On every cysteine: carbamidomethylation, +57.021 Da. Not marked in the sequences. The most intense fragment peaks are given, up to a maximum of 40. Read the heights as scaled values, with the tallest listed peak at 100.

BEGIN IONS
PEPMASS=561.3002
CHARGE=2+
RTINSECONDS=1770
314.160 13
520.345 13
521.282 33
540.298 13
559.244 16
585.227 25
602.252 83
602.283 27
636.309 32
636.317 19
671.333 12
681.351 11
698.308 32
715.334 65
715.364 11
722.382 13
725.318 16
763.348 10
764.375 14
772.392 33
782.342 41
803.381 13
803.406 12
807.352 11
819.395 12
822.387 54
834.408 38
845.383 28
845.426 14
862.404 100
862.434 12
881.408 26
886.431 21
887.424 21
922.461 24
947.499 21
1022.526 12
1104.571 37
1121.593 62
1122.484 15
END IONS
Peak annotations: nothing assigned
Match: none found

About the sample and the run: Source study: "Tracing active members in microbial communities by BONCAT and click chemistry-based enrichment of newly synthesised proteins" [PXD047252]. Species in the dataset: Saccharomyces cerevisiae and Escherichia coli str. K-12 substr. W3110. The study develops a workflow to enrich newly synthesised proteins labelled by BONCAT (azidohomoalanine) using click chemistry and streptavidin affinity capture for metaproteomics. It was tested on a mixture of AHA-labelled E. coli shifted from glucose to lactose and unlabelled yeast. It was then applied to a laboratory biogas reactor community shifted from glucose to ethanol. The sample: extract: newly synthesised protein eluate (amino acid-blocked streptavidin beads). Proteolysis was carried out with trypsin. MS/MS acquired on Bruker Daltonics timsTOF series.